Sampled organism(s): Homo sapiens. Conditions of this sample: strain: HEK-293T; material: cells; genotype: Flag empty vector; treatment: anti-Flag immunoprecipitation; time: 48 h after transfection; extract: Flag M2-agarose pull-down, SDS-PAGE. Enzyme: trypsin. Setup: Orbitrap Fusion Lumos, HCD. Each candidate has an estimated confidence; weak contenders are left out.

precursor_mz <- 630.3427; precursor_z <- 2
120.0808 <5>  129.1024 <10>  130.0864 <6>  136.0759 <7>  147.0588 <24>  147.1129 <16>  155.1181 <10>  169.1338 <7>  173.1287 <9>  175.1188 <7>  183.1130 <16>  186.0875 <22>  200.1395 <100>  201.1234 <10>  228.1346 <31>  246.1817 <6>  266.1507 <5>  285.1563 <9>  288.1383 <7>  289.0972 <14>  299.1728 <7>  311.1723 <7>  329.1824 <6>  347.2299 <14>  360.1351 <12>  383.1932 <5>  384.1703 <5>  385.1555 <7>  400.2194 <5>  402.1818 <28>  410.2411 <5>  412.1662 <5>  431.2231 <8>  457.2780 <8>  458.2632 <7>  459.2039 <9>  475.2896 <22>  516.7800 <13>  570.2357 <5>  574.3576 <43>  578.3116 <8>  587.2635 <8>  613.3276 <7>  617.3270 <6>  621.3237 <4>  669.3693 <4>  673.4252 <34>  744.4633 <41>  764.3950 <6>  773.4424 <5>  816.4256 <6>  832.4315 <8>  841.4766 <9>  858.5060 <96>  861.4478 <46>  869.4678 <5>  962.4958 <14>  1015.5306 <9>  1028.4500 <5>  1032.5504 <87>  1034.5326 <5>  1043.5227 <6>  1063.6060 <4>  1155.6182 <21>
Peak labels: none made
Putative peptide: unassigned
Precursor neutral mass: 1258.671 Da